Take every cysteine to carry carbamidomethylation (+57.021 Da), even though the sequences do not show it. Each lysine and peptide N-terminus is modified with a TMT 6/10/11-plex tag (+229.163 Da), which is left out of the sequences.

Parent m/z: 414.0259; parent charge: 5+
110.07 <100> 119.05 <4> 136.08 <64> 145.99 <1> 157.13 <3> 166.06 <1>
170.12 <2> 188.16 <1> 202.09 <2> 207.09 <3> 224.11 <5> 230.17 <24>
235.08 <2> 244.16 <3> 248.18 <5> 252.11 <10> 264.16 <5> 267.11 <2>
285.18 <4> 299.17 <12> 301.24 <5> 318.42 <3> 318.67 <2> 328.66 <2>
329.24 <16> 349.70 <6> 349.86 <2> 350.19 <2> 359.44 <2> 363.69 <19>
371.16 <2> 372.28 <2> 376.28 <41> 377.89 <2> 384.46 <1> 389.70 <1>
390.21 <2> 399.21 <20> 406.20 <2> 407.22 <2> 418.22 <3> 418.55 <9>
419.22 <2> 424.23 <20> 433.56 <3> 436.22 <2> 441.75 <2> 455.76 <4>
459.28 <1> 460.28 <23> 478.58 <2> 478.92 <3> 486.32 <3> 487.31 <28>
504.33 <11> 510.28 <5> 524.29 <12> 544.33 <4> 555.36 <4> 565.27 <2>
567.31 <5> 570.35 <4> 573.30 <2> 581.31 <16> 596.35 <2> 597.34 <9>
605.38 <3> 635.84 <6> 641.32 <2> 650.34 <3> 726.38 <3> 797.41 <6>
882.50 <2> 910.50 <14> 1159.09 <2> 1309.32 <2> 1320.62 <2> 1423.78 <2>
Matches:
#1 VMHEALHNHYTQK	confident, 99%
Chemical formula: C86[13C]8H146N24[15N]2O24S | Calculated monoisotopic mass: 2065.0933 Da | Precursor mass error: -0.1 ppm | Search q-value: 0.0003 | Measured neutral mass: 2065.093 Da | Specificity: one end was not made by the enzyme
What each peak is: 110.07 -> imm H; 136.08 -> imm Y; 376.28 -> y_1; 487.31 -> y_2-NH3; 230.17 -> tag ion; 460.28 -> b_2; 399.21 -> b_5^2+; 363.69 -> b_4^2+; 329.24 -> b_1; 581.31 -> b_8^2+; 910.50 -> b_6; 299.17 -> b_3^2+; 524.29 -> b_7^2+; 504.33 -> y_2; 252.11 -> internal-HN; 597.34 -> b_3; 797.41 -> b_5; 510.28 -> y_6^2+; 224.11 -> internal-HN-CO; 301.24 -> a_1; 455.76 -> b_6^2+; 244.16 -> y_2-NH3^2+; 433.56 -> b_9^3+; 726.38 -> b_4; 605.38 -> y_3; 641.32 -> b_9-NH3^2+; 350.19 -> b_7^3+ iso1; 349.86 -> b_7^3+; 390.21 -> b_5-H2O^2+; 267.11 -> internal-HE

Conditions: Sampled organism(s): Homo sapiens. Conditions of this sample: material: vitreous humor. Peptides were generated by digestion with trypsin. Fragmentation: HCD; instrument: Orbitrap Exploris 480.